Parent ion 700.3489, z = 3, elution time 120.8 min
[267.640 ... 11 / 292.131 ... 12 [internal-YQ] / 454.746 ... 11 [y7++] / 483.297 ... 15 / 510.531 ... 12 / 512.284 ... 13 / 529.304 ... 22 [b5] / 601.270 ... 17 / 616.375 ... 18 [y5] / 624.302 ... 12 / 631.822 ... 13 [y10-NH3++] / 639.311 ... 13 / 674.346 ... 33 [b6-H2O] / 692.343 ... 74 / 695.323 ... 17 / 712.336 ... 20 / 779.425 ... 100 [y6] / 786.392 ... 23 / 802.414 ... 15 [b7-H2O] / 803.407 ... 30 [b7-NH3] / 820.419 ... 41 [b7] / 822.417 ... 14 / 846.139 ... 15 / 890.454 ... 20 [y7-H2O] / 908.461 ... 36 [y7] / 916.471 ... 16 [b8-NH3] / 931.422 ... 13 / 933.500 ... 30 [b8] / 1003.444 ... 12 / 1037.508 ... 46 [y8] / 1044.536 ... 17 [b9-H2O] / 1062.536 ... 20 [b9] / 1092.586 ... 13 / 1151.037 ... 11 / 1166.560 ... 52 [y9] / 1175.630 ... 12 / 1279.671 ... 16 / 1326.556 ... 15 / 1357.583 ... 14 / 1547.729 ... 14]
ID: EKSAIYQLEEEYENLLK
Probability correct: 90%
Molecular formula: C94H147N21O33 | Calculated mass: 2098.0470 Da | Mass error: -10.5 ppm | Intensity explained: 59% | Precursor neutral mass: 2098.025 Da | Order not shown by the fragments: E1-I5, Y6-Q7, E13-K17

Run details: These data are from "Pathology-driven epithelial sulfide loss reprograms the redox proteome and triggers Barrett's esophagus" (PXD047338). The sample material stems from Homo sapiens. The digest was prepared with trypsin. Analysis was carried out on timsTOF Pro 2.